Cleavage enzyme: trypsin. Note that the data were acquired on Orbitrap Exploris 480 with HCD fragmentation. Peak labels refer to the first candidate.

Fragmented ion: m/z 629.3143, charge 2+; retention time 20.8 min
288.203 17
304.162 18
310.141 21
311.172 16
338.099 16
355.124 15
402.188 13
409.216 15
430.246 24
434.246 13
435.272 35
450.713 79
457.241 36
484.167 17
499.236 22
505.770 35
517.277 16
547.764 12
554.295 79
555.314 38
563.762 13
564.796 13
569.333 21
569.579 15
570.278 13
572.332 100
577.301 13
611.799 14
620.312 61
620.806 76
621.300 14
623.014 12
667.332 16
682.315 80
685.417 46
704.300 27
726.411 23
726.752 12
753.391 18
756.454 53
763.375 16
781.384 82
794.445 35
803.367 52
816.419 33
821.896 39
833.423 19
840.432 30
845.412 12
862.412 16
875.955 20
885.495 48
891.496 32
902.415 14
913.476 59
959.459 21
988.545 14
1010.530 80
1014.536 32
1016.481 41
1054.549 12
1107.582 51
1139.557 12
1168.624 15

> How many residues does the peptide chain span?
Its length is 10 residues.

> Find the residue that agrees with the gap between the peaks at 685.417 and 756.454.
Subtraction gives 71.037, which matches the residue mass of alanine (A) (71.037).

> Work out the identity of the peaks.
y4 572.332 | precursor-NH3^2 620.806 | precursor-H2O^2 620.312 | y6 756.454 | y7 885.495 | y5 685.417 | y3 435.272 | y8 1014.536 | b4-H2O 484.167 | y2 288.203 | b3-H2O 355.124 | y7-H2O^2 434.246 | y9^2 564.796

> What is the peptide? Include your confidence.
ENEEAIHFLR (confidence 99%)

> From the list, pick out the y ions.
y2, y3, y4, y5, y6, y7, y8 and y9.

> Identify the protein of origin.
1,4-alpha-glucan branching enzyme GlgB (glgB, Q1D654), residues 440 to 449.

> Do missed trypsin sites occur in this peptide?
It has none.